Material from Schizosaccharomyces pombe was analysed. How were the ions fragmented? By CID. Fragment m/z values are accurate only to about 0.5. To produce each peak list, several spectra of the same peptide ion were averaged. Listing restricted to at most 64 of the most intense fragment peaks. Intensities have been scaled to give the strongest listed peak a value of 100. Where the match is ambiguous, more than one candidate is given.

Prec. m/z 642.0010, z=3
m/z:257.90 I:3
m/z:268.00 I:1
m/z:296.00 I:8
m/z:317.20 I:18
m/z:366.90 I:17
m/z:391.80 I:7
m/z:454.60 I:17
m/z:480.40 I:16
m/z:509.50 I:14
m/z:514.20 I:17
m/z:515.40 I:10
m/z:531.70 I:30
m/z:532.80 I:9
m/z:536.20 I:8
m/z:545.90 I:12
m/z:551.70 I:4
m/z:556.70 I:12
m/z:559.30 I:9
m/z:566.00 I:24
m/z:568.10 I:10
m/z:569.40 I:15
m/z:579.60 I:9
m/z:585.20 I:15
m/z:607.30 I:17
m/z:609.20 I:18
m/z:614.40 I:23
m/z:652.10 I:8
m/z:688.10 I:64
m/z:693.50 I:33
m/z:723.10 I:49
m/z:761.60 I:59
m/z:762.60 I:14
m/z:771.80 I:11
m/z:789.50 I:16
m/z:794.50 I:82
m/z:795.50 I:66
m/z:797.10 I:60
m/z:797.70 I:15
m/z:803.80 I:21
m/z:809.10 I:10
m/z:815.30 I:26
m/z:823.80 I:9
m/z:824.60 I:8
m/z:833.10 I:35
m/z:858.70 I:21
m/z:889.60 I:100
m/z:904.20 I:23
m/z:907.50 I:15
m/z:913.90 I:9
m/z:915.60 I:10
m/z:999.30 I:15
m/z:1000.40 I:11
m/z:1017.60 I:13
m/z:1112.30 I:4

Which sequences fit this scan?
- EAIAM(ox)AWDLLTNVYGLK: firm, 99%

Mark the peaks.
{"y3": 317.20, "y4": 480.40, "y5": 579.60, "y6": 693.50, "y7": 794.50, "y8": 907.50, "y8++": 454.60, "b7": 789.50, "b9": 1017.60, "b9++": 509.50, "b10++": 566.00, "b13++": 723.10, "b15++": 833.10, "b16++": 889.60, "y12-H2O++": 688.10, "y14-H2O++": 797.10}

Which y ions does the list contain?
y3, y4, y5, y6, y7 and y8.

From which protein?
Alanine--tRNA ligase (ala1, O13914), residues 118 to 134.